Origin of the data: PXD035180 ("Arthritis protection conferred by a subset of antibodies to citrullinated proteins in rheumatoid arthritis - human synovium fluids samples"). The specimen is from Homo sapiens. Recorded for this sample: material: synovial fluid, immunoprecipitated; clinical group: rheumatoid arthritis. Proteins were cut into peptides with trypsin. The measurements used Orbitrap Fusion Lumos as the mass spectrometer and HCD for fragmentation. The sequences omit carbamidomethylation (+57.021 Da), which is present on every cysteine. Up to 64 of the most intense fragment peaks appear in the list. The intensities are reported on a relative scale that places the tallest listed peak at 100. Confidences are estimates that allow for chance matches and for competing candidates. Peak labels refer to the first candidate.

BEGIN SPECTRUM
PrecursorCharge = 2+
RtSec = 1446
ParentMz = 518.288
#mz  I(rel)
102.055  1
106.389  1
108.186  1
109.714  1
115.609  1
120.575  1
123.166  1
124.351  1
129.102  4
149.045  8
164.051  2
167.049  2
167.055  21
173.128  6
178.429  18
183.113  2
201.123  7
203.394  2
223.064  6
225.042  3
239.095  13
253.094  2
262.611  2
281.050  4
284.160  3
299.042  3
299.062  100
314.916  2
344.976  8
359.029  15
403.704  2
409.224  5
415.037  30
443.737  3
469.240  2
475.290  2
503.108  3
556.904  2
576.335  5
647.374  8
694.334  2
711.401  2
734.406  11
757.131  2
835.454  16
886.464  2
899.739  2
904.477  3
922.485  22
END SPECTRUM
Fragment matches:
y1-18	129.102
a2	173.128
b2-18	183.113
b2	201.123
b3-18	284.160
y8-18^2	409.224
y4	475.290
y5	576.335
y6	647.374
y7	734.406
y8	835.454
y9-18	904.477
y9	922.485
Peptide call: ISTSATTNLK
Confidence: high
Competing matches: none in contention
Modified residues: none | Monoisotopic mass: 1034.5608 Da | Share of listed intensity explained: 26% | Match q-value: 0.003 | Taxon: Homo sapiens | Specificity: one end was not made by the enzyme